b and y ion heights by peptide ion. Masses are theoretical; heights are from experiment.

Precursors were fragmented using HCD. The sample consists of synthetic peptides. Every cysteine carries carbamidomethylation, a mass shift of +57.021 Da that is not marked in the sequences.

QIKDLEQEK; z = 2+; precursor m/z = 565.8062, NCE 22
147.113 | 324 y1 / 242.150 | 479 b2 / 276.155 | 183 y2 / 404.214 | 304 y3 / 445.235 | 308 y7++ / 485.272 | 192 b4 / 492.753 | 99 b8++ / 501.777 | 176 y8++ / 533.257 | 177 y4 / 598.356 | 42 b5
646.341 | 531 y5 / 727.398 | 119 b6 / 761.368 | 576 y6 / 855.457 | 57 b7 / 889.463 | 1000 y7 / 984.500 | 152 b8 / 1002.547 | 64 y8

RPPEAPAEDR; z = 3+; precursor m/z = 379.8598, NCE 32
175.119 | 326 y1 / 176.111 | 38 b3++ / 240.632 | 36 b4++ / 254.161 | 295 b2 / 276.150 | 25 b5++ / 290.146 | 253 y2 / 294.143 | 438 y5++ / 324.677 | 25 b6++ / 351.214 | 14 b3 / 419.188 | 249 y3
480.257 | 1000 b4 / 490.226 | 686 y4 / 491.235 | 143 y9++ / 551.294 | 372 b5 / 587.278 | 543 y5 / 658.315 | 49 y6 / 787.358 | 9 y7

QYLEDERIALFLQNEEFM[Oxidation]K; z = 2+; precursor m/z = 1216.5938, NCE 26
292.129 | 89 b2 / 294.148 | 496 y2 / 441.217 | 636 y3 / 570.259 | 318 y4 / 649.283 | 507 b5 / 813.345 | 314 y6 / 892.456 | 1000 y14++ / 934.427 | 126 b7 / 941.403 | 539 y7 / 949.969 | 300 y15++
1014.491 | 135 y16++ / 1047.510 | 296 b8 / 1054.487 | 499 y8 / 1071.033 | 173 y17++ / 1118.548 | 306 b9 / 1143.541 | 143 b18++ / 1152.564 | 161 y18++ / 1201.556 | 582 y9 / 1231.632 | 449 b10 / 1314.640 | 121 y10
1378.700 | 388 b11 / 1491.784 | 280 b12

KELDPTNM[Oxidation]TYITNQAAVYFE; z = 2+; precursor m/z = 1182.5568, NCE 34
148.060 | 163 y1 / 295.129 | 877 y2 / 371.229 | 220 b3 / 458.192 | 212 y3 / 486.256 | 1000 b4 / 605.276 | 189 b10++ / 661.818 | 121 b11++ / 684.356 | 119 b6 / 712.342 | 195 b12++ / 769.364 | 202 b13++
798.399 | 164 b7 / 833.393 | 683 b14++ / 868.912 | 670 b15++ / 904.430 | 116 b16++ / 945.435 | 162 b8 / 953.964 | 61 b17++ / 1046.482 | 154 b9 / 1209.546 | 327 b10 / 1322.630 | 356 b11 / 1423.677 | 69 b12

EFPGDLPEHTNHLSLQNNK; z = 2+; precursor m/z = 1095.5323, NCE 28
277.118 | 38 b2 / 375.199 | 144 y3 / 503.257 | 70 y4 / 616.341 | 56 y5 / 703.373 | 151 y6 / 766.384 | 292 y13++ / 816.457 | 66 y7 / 822.926 | 437 y14++ / 844.407 | 53 b15++ / 880.440 | 45 y15++
908.437 | 46 b16++ / 957.477 | 1000 y17++ / 965.458 | 48 b17++ / 1031.011 | 59 y18++ / 1168.607 | 47 y10 / 1487.691 | 47 b13 / 1531.761 | 56 y13

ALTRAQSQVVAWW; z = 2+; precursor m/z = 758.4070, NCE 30
185.128 | 20 b2 / 205.097 | 198 y1 / 286.176 | 6 b3 / 321.190 | 3 b6++ / 391.176 | 483 y2 / 428.735 | 192 b8++ / 442.277 | 27 b4 / 462.214 | 44 y3 / 478.270 | 436 b9++ / 513.314 | 18 b5
527.804 | 151 b10++ / 561.282 | 17 y4 / 563.322 | 50 b11++ / 641.373 | 83 b6 / 656.362 | 128 b12++ / 728.405 | 29 b7 / 856.464 | 180 b8 / 955.532 | 316 b9 / 1054.600 | 389 b10 / 1125.637 | 1000 b11
1311.717 | 105 b12 / 1331.686 | 4 y11

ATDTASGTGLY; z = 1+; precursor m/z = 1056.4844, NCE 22
173.092 | 14 b2 / 182.081 | 13 y1 / 295.165 | 16 y2 / 352.187 | 24 y3 / 389.167 | 45 b4 / 453.234 | 40 y4 / 460.204 | 108 b5 / 510.256 | 147 y5 / 547.236 | 200 b6 / 597.288 | 526 y6
604.257 | 153 b7 / 668.325 | 141 y7 / 705.305 | 452 b8 / 762.326 | 352 b9 / 769.373 | 60 y8 / 875.411 | 1000 b10 / 884.400 | 33 y9

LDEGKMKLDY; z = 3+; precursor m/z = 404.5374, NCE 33
182.081 | 1000 y1 / 229.118 | 150 b2 / 297.108 | 225 y2 / 401.710 | 80 b7++ / 410.192 | 35 y3 / 427.726 | 92 y7++ / 492.247 | 35 y8++ / 538.287 | 149 y4 / 549.760 | 154 y9++ / 669.328 | 157 y5
797.423 | 47 y6 / 802.413 | 114 b7 / 854.444 | 128 y7

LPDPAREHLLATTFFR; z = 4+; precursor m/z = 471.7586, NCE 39
175.119 | 1000 y1 / 211.144 | 151 b2 / 306.159 | 68 b8+++ / 322.187 | 367 y2 / 326.171 | 176 b3 / 458.735 | 754 b8++ / 469.256 | 671 y3 / 515.277 | 286 b9++ / 570.303 | 469 y4 / 571.819 | 32 b10++
607.338 | 51 b11++ / 671.351 | 503 y5 / 742.388 | 631 y6 / 779.405 | 44 b7 / 779.928 | 787 y13++ / 837.442 | 132 y14++ / 855.472 | 330 y7 / 916.464 | 189 b8 / 968.556 | 80 y8 / 1029.548 | 38 b9
1105.615 | 40 y9

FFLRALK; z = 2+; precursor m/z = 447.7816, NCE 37
147.113 | 358 y1 / 260.197 | 76 y2 / 282.668 | 27 b4++ / 295.144 | 112 b2 / 318.187 | 16 b5++ / 331.234 | 58 y3 / 374.247 | 81 y6++ / 408.228 | 17 b3 / 487.335 | 166 y4 / 564.329 | 292 b4
600.419 | 1000 y5 / 635.366 | 182 b5 / 747.488 | 849 y6

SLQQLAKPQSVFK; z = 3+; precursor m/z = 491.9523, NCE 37
147.113 | 342 y1 / 197.128 | 95 y3++ / 201.123 | 364 b2 / 294.181 | 338 y2 / 393.250 | 61 y3 / 417.248 | 111 y7++ / 452.766 | 59 y8++ / 480.282 | 170 y4 / 509.308 | 47 y9++ / 608.340 | 94 y5
637.367 | 37 y11++ / 705.393 | 1000 y6 / 833.488 | 161 y7 / 904.525 | 164 y8 / 1017.609 | 116 y9

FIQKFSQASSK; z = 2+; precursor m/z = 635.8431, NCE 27
147.113 | 133 y1 / 234.145 | 204 y2 / 261.160 | 460 b2 / 321.177 | 214 y3 / 389.218 | 422 b3 / 392.214 | 139 y4 / 441.738 | 37 y8++ / 475.758 | 18 b8++ / 505.767 | 717 y9++ / 517.313 | 110 b4
520.273 | 90 y5 / 562.309 | 377 y10++ / 607.305 | 491 y6 / 664.382 | 154 b5 / 751.414 | 54 b6 / 754.373 | 1000 y7 / 879.472 | 32 b7 / 882.468 | 809 y8 / 950.509 | 77 b8 / 1010.527 | 733 y9
1037.542 | 69 b9 / 1123.611 | 17 y10 / 1124.573 | 54 b10

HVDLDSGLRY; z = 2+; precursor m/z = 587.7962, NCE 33
182.081 | 52 y1 / 237.135 | 890 b2 / 334.156 | 126 b6++ / 338.182 | 24 y2 / 352.162 | 160 b3 / 412.219 | 4 y7++ / 451.266 | 9 y3 / 465.246 | 38 b4 / 497.259 | 63 b9++ / 508.288 | 34 y4
580.273 | 100 b5 / 595.320 | 570 y5 / 667.305 | 7 b6 / 710.347 | 146 y6 / 724.326 | 33 b7 / 823.431 | 276 y7 / 837.410 | 13 b8 / 938.458 | 1000 y8 / 993.511 | 5 b9 / 1037.526 | 395 y9

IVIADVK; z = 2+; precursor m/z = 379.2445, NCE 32
147.113 | 413 y1 / 213.160 | 450 b2 / 246.181 | 1000 y2 / 273.168 | 5 y5++ / 326.244 | 14 b3 / 361.208 | 256 y3 / 432.245 | 389 y4 / 545.329 | 768 y5 / 644.398 | 297 y6